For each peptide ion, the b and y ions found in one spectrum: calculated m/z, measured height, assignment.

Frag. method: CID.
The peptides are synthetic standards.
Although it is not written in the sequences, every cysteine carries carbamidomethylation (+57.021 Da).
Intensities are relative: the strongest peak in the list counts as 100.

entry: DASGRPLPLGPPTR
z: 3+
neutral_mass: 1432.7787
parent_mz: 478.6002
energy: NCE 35
peak_list:
  624.365: 100.00  # y(12)++
  470.272: 45.00  # y(4)
  454.253: 43.99  # b(9)++
  527.294: 40.99  # y(5)
  369.219: 35.01  # y(7)++
  397.711: 16.00  # b(8)++
  235.640: 15.00  # y(4)++
  580.849: 15.00  # y(11)++
  697.363: 14.00  # b(7)
  264.150: 11.00  # y(5)++
  187.071: 9.00  # b(2)
  373.219: 9.00  # y(3)
  640.378: 7.00  # y(6)
  737.430: 7.00  # y(7)
  349.185: 5.00  # b(7)++
  907.500: 5.00  # b(9)
  964.521: 5.00  # b(10)
  274.103: 2.00  # b(3)
  531.291: 2.00  # b(11)++
  487.226: 1.00  # b(5)

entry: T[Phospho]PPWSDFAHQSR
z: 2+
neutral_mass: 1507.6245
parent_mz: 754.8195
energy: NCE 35
peak_list:
  664.313: 100.00  # y(11)++
  745.374: 24.00  # y(6)
  615.786: 8.00  # y(10)++
  1133.512: 5.00  # y(9)
  262.151: 2.00  # y(2)
  527.268: 2.00  # y(4)
  567.260: 2.00  # y(9)++
  598.306: 2.00  # y(5)
  624.248: 2.00  # b(10)++
  947.433: 2.00  # y(8)
  390.210: 1.00  # y(3)
  474.220: 1.00  # y(8)++
  1230.565: 1.00  # y(10)

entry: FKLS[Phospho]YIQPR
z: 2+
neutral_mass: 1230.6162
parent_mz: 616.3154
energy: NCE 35
peak_list:
  513.314: 100.00  # y(4)
  272.172: 95.02  # y(2)
  542.781: 83.98  # y(8)++
  276.171: 81.01  # b(2)
  400.230: 75.98  # y(3)
  956.460: 70.02  # y(7)
  676.378: 60.01  # y(5)
  389.255: 54.00  # b(3)
  960.459: 52.00  # b(7)
  529.260: 40.99  # b(8)++
  843.376: 37.01  # y(6)
  832.400: 30.00  # b(6)
  556.253: 28.00  # b(4)
  422.192: 27.00  # y(6)++
  416.704: 17.00  # b(6)++
  480.733: 15.00  # b(7)++
  1057.512: 13.00  # b(8)
  360.162: 12.00  # b(5)++
  719.316: 12.00  # b(5)
  1084.555: 12.00  # y(8)
  338.692: 11.00  # y(5)++
  175.119: 10.00  # y(1)
  478.734: 9.00  # y(7)++
  278.630: 4.00  # b(4)++
  257.161: 2.00  # y(4)++

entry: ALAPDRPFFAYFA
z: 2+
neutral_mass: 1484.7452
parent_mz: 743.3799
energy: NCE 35
peak_list:
  698.856: 100.00  # b(12)++
  1249.636: 60.99  # b(11)
  615.801: 58.01  # y(10)++
  625.322: 52.00  # b(11)++
  651.319: 31.01  # y(11)++
  1086.573: 30.00  # b(10)
  1015.536: 17.00  # b(9)
  237.123: 13.00  # y(2)
  1230.594: 13.00  # y(10)
  400.187: 9.00  # y(3)
  721.399: 9.00  # b(7)
  543.790: 8.00  # b(10)++
  624.346: 6.00  # b(6)
  868.468: 6.00  # b(8)
  471.224: 5.00  # y(4)
  618.292: 5.00  # y(5)
  862.413: 4.00  # y(7)
  1301.631: 4.00  # y(11)
  256.166: 3.00  # b(3)
  707.861: 3.00  # y(12)++
  1018.515: 3.00  # y(8)
  567.274: 2.00  # y(9)++
  468.245: 1.00  # b(5)

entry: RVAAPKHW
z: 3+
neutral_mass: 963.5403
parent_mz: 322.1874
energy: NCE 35
peak_list:
  380.732: 100.00  # b(7)++
  284.156: 70.61  # y(4)++
  398.251: 52.93  # b(4)
  205.097: 41.19  # y(1)
  327.214: 38.23  # b(3)
  567.304: 29.42  # y(4)
  623.399: 29.42  # b(6)
  342.156: 11.77  # y(2)
  312.203: 8.83  # b(6)++
  404.727: 8.83  # y(7)++
  256.177: 5.88  # b(2)
  470.251: 5.88  # y(3)

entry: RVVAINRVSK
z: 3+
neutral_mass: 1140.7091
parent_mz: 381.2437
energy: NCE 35
peak_list:
  498.309: 100.00  # b(9)++
  426.282: 89.01  # b(4)
  405.259: 68.02  # b(7)++
  489.314: 36.01  # y(4)
  603.357: 28.00  # y(5)
  454.793: 24.00  # b(8)++
  355.245: 23.00  # b(3)
  147.113: 11.00  # y(1)
  358.724: 8.00  # y(6)++
  539.366: 8.00  # b(5)
  234.145: 7.00  # y(2)
  493.311: 6.00  # y(9)++
  256.177: 5.00  # b(2)
  333.213: 5.00  # y(3)
  443.777: 5.00  # y(8)++
  302.182: 4.00  # y(5)++
  716.441: 4.00  # y(6)
  327.208: 3.00  # b(6)++
  394.243: 3.00  # y(7)++
  245.161: 2.00  # y(4)++
  270.187: 2.00  # b(5)++
  653.409: 2.00  # b(6)
  787.478: 2.00  # y(7)
  213.645: 1.00  # b(4)++
  886.547: 1.00  # y(8)

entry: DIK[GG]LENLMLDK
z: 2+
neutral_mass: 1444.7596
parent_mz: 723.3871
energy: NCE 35
peak_list:
  609.332: 100.00  # y(9)++
  975.518: 46.00  # y(8)
  713.383: 34.01  # b(5)
  665.874: 32.01  # y(10)++
  862.434: 29.00  # y(7)
  471.256: 25.00  # b(3)
  506.264: 13.00  # y(4)
  733.391: 11.00  # y(6)
  584.340: 10.00  # b(4)
  375.224: 8.00  # y(3)
  1184.634: 8.00  # b(9)
  1071.550: 7.00  # b(8)
  619.348: 6.00  # y(5)
  1217.656: 5.00  # y(9)
  262.140: 4.00  # y(2)
  592.821: 4.00  # b(9)++
  940.510: 4.00  # b(7)
  1299.661: 4.00  # b(10)
  357.195: 2.00  # b(5)++
  650.334: 2.00  # b(10)++
  827.426: 2.00  # b(6)
  470.759: 1.00  # b(7)++

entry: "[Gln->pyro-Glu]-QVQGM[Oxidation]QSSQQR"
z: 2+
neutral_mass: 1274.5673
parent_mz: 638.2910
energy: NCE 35
peak_list:
  533.241: 100.00  # y(9)++
  605.300: 66.02  # y(5)
  758.314: 58.01  # b(7)
  543.223: 56.01  # b(5)
  518.268: 54.98  # y(4)
  733.359: 54.98  # y(6)
  937.416: 43.99  # y(8)
  671.282: 41.99  # b(6)
  431.236: 35.01  # y(3)
  303.178: 34.01  # y(2)
  339.166: 24.00  # b(3)
  396.188: 18.99  # b(4)
  1101.463: 18.99  # b(10)
  973.404: 15.00  # b(9)
  469.211: 13.00  # y(8)++
  880.394: 8.00  # y(7)
  845.346: 5.00  # b(8)
  440.701: 4.00  # y(7)++
  211.108: 2.00  # b(2)

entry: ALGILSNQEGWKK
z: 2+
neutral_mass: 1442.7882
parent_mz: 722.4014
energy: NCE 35
peak_list:
  976.485: 100.00  # y(8)
  1089.569: 95.02  # y(9)
  630.341: 87.99  # y(11)++
  889.453: 26.00  # y(7)
  355.234: 24.00  # b(4)
  518.309: 24.00  # y(4)
  545.288: 24.00  # y(9)++
  647.351: 17.00  # y(5)
  242.150: 16.00  # b(3)
  1259.674: 14.00  # y(11)
  601.830: 12.00  # y(10)++
  775.410: 9.00  # y(6)
  1169.595: 9.00  # b(11)
  468.318: 8.00  # b(5)
  275.208: 7.00  # y(2)
  1297.690: 7.00  # b(12)
  461.287: 6.00  # y(3)
  686.883: 6.00  # y(12)++
  926.494: 6.00  # b(9)
  983.516: 5.00  # b(10)
  1202.653: 4.00  # y(10)
  669.393: 3.00  # b(7)
  797.452: 3.00  # b(8)
  488.746: 2.00  # y(8)++
  555.350: 2.00  # b(6)

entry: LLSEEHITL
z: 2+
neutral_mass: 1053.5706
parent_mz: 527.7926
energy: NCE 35
peak_list:
  828.410: 100.00  # y(7)
  227.175: 25.00  # b(2)
  462.245: 18.99  # b(8)++
  822.436: 13.00  # b(7)
  923.483: 13.00  # b(8)
  414.709: 12.00  # y(7)++
  233.150: 9.00  # y(2)
  612.335: 5.00  # y(5)
  741.378: 5.00  # y(6)
  941.494: 4.00  # y(8)
  314.207: 3.00  # b(3)
  471.251: 3.00  # y(8)++
  483.293: 3.00  # y(4)
  709.352: 3.00  # b(6)
  346.234: 1.00  # y(3)
  443.250: 1.00  # b(4)

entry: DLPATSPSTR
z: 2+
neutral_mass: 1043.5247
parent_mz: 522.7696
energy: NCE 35
peak_list:
  408.714: 100.00  # y(8)++
  816.421: 7.00  # y(8)
  547.283: 5.00  # y(5)
  460.251: 4.00  # y(4)
  498.256: 4.00  # b(5)
  648.331: 4.00  # y(6)
  175.119: 2.00  # y(1)
  229.118: 2.00  # b(2)
  397.208: 2.00  # b(4)
  465.256: 2.00  # y(9)++
  585.288: 2.00  # b(6)
  719.368: 1.00  # y(7)
  870.420: 1.00  # b(9)

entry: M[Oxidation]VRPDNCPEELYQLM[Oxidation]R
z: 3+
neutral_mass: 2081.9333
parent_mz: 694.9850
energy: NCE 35
peak_list:
  679.297: 100.00  # b(11)++
  677.810: 64.31  # y(10)++
  726.360: 57.13  # y(5)
  760.829: 45.24  # b(12)++
  563.297: 38.09  # y(4)
  622.755: 38.09  # b(10)++
  824.858: 30.96  # b(13)++
  881.400: 28.56  # b(14)++
  889.365: 28.56  # b(7)
  839.444: 26.20  # y(6)
  435.238: 23.80  # y(3)
  597.795: 21.42  # y(9)++
  558.234: 14.28  # b(9)++
  615.292: 14.28  # b(5)
  729.335: 14.28  # b(6)
  954.918: 14.28  # b(15)++
  968.487: 14.28  # y(7)
  445.186: 11.90  # b(7)++
  840.871: 11.90  # y(13)++
  1244.503: 11.90  # b(10)
  322.154: 9.52  # y(2)
  363.684: 9.52  # y(5)++
  403.212: 9.52  # b(3)
  549.268: 9.52  # y(8)++
  1194.582: 9.52  # y(9)
  493.713: 7.14  # b(8)++
  500.265: 7.14  # b(4)
  1115.461: 7.14  # b(9)
  365.171: 4.76  # b(6)++
  420.226: 4.76  # y(6)++
  484.747: 4.76  # y(7)++
  734.832: 4.76  # y(11)++
  918.922: 4.76  # y(14)++
  986.418: 4.76  # b(8)
  1097.530: 4.76  # y(8)
  282.152: 2.38  # y(4)++
  1357.588: 2.38  # b(11)

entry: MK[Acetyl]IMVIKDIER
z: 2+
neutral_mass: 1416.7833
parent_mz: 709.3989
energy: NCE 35
peak_list:
  1003.560: 100.00  # y(8)
  1116.645: 87.01  # y(9)
  773.452: 68.99  # y(6)
  872.520: 52.00  # y(7)
  415.237: 43.99  # b(3)
  302.153: 41.99  # b(2)
  660.367: 40.99  # y(5)
  532.273: 33.01  # y(4)
  417.246: 30.00  # y(3)
  1001.552: 28.00  # b(8)
  643.879: 23.00  # y(10)++
  558.826: 20.00  # y(9)++
  645.346: 18.99  # b(5)
  546.278: 12.00  # b(4)
  758.430: 11.00  # b(6)
  1243.679: 10.00  # b(10)
  502.284: 4.00  # y(8)++
  1114.636: 4.00  # b(9)
  387.229: 3.00  # y(6)++
  443.766: 3.00  # b(7)++
  304.162: 2.00  # y(2)
  436.764: 2.00  # y(7)++
  1286.750: 2.00  # y(10)
  886.525: 1.00  # b(7)